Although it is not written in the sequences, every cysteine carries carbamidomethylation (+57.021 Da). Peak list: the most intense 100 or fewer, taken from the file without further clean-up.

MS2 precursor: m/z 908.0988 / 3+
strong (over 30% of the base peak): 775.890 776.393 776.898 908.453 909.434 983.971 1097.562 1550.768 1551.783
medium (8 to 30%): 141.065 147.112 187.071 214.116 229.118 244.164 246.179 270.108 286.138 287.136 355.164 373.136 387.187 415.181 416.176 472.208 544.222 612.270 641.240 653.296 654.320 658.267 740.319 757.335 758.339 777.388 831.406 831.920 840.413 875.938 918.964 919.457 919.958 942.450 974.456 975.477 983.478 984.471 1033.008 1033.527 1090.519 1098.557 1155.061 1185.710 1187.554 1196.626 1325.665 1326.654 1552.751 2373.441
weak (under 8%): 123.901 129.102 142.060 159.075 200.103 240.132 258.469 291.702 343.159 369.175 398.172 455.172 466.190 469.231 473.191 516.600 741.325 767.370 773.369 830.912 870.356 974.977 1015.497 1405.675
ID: ADVEENVESAQPGAEVGTEHNAELVK
Assignment confidence: 0.99
Molecular formula: C113H180N32O46
Monoisotopic mass: 2721.2729 Da
Cleavages seen: 13 of 25
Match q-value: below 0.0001
Protein match: Large ribosomal subunit protein mL44 (mrpl-44, P34384)
Order not shown by the fragments: A1-D2, S9-Q11, P12-A14, G17-L24
Peak assignments:
* 129.102 = y1-H2O
* 147.112 = y1
* 159.075 = a2
* 187.071 = b2
* 200.103 = int AQ
* 214.116 = int NV
* 229.118 = int VE
* 246.179 = y2
* 286.138 = b3
* 287.136 = int SAQ
* 343.159 = int ENV
* 373.136 = int EEN
* 387.187 = a4
* 415.181 = b4
* 416.176 = int ESAQ
* 544.222 = b5
* 641.240 = b6-NH3
* 658.267 = b6
* 757.335 = b7
* 758.339 = b7 iso1
* 767.370 = y15-NH3++
* 775.890 = y15++
* 776.393 = y15++ iso1
* 776.898 = y15++ iso2
* 830.912 = y16-H2O++
* 831.406 = y16-NH3++
* 918.964 = y18++
* 983.478 = y19++
* 983.971 = y19++ iso1
* 984.471 = y19++ iso2
* 1033.008 = y20++
* 1097.562 = y10
* 1098.557 = y10 iso1
* 1196.626 = y11
* 1325.665 = y12
* 1550.768 = y15
* 1551.783 = y15 iso1

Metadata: The sample material stems from Caenorhabditis elegans. Sample details: material: embryos; treatment: heat stress (26 °C); extract: GFP-Trap immunoprecipitation. The proteins were cleaved with trypsin. Fragmentation by HCD; spectra measured on Orbitrap Exploris 480.